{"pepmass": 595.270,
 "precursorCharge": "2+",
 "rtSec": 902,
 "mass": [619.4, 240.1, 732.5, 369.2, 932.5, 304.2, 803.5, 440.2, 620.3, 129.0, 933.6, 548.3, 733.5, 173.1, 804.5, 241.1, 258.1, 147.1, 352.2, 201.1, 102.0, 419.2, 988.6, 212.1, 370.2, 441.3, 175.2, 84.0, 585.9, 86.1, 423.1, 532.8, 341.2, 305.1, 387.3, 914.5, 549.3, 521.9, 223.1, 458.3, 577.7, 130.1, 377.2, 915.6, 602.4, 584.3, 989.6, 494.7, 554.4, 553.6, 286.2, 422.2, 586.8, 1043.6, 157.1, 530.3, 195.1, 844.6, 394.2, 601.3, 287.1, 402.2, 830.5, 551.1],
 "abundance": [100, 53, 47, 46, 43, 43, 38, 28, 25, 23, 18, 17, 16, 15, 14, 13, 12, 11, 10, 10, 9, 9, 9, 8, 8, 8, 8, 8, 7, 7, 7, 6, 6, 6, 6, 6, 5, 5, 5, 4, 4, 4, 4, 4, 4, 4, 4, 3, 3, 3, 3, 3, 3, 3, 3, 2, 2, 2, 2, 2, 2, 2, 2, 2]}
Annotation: 175.2 y1, 304.2 y2, 419.2 y3, 548.3 y4, 619.4 y5, 732.5 y6, 803.5 y7, 932.5 y8, 258.1 b2, 387.3 b3, 458.3 b4, 157.1 y1-H2O, 286.2 y2-H2O, 530.3 y4-H2O, 601.3 y5-H2O, 602.4 y5-NH3, 914.5 y8-H2O, 1043.6 y9-NH3, 240.1 b2-H2O, 369.2 b3-H2O, 440.2 b4-H2O, 554.4 b5-NH3, 102.0 a1, 86.1 immonium L/I, 549.3 y4 iso1, 620.3 y5 iso1, 733.5 y6 iso1, 804.5 y7 iso1, 915.6 y8-H2O iso1, 933.6 y8 iso1
First choice: EQEAIAEDER
Conf.: 99%
Elemental formula: C47H76N14O22
Taxon: Toxoplasma gondii
Observed mass: 1188.525 Da

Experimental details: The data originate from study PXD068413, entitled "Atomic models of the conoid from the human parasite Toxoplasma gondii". The sample comes from Toxoplasma gondii. Peptides were generated by digestion with trypsin. Measured on Orbitrap Eclipse. MS2 resolution: low (0.5 m/z tolerance).